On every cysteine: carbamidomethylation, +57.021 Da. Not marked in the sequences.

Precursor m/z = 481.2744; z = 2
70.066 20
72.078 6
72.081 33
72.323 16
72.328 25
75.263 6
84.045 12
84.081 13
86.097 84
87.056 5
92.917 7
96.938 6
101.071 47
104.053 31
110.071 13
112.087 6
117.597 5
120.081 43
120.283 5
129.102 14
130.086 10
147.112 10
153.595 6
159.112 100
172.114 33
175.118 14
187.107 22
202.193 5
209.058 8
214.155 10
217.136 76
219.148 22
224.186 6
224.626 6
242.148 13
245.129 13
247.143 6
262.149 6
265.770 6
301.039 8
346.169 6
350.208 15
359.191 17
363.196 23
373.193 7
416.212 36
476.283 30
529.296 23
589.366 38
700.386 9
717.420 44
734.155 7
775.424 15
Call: MLQLITSR
Confidence in the match: 90%
Runners-up: none
Modified residues: none
Calculated mass: 960.5426 Da
Mass error: -8.7 ppm
Matched intensity: 44%
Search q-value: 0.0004
Protein's organism: Nitrospira moscoviensis
Fragment matches: L/I immonium (86.10); a2+ (217.14); Q immonium (101.07); y6+ (717.42); y5+ (589.37); M immonium (104.05); y4+ (476.28); y3+ (363.20); y6-H2O++ (350.21); y1+ (175.12); b2+ (245.13); Q-NH3 immonium (84.05); y6-NH3+ (700.39); b3+ (373.19); y2+ (262.15); R-NH3 immonium (112.09); y3-NH3+ (346.17)

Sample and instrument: organism=Nitrospira moscoviensis. The sample: run type: fraction series; strain: M-1; genome: NZ_CP011801.1; material: cells; medium: NOB mineral salts medium with nitrite; setting: membrane bioreactor, steady state; extract: soluble protein fraction, high pH reversed-phase fractionated; fraction: high pH fraction 7. Digested with trypsin. Instrument | Q Exactive.